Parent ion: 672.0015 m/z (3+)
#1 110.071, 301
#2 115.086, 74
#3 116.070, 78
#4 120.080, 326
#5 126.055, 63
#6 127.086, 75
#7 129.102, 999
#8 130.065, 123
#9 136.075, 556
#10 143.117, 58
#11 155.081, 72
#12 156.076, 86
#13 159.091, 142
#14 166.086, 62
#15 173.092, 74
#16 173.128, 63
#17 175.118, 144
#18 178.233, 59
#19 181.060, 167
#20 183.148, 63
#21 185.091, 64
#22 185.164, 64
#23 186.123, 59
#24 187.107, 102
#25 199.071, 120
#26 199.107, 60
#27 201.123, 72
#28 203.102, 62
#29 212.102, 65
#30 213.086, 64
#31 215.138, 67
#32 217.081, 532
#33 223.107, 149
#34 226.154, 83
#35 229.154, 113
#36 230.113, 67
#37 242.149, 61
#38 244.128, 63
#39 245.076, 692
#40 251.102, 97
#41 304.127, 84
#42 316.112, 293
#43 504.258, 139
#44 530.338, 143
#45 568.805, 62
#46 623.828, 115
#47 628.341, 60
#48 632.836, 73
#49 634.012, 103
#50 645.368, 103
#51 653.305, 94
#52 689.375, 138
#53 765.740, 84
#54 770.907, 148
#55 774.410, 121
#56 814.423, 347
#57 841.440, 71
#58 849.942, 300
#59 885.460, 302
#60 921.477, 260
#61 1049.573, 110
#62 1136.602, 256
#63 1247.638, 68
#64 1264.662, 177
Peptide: DEAASYIQSKFEDLNKR
Confidence: firm
Lower-ranked matches: none found
Monoisotopic mass: 2012.9803 Da; Precursor error: +1.2 ppm; Source protein: Guanine nucleotide-binding protein G(i) subunit alpha-2 (GNAI2, P04899); Observed mass: 2012.983 Da; Order not fixed by the main ion series: D1-E2, L14-K16
Annotation: 120.080 (imm. F), 136.075 (imm. Y), 175.118 (y1), 212.102 (int(AAS-18)), 217.081 (a2), 223.107 (int(SY-28)), 230.113 (int(AAS)), 242.149 (int(IQ)), 245.076 (b2), 251.102 (int(SY)), 316.112 (b3), 530.338 (y4), 568.805 (y9^2), 623.828 (y10-18^2), 628.341 (y5-17), 632.836 (y10^2), 645.368 (y5), 689.375 (y11^2), 770.907 (y12^2), 774.410 (y6), 814.423 (y13^2), 849.942 (y14^2), 885.460 (y15^2), 921.477 (y7), 1049.573 (y8), 1136.602 (y9), 1247.638 (y10-17), 1264.662 (y10)

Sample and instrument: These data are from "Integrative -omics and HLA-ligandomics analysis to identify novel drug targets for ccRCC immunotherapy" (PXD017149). Source species: Homo sapiens. Sample conditions: material: tumor tissue; clinical group: clear cell renal cell carcinoma; extract: HLA class II peptides (Tü39 and L243 immunoprecipitation). Keep in mind that nobody digested this sample with a protease before measuring it. Acquisition details: instrument LTQ Orbitrap, fragmentation HCD.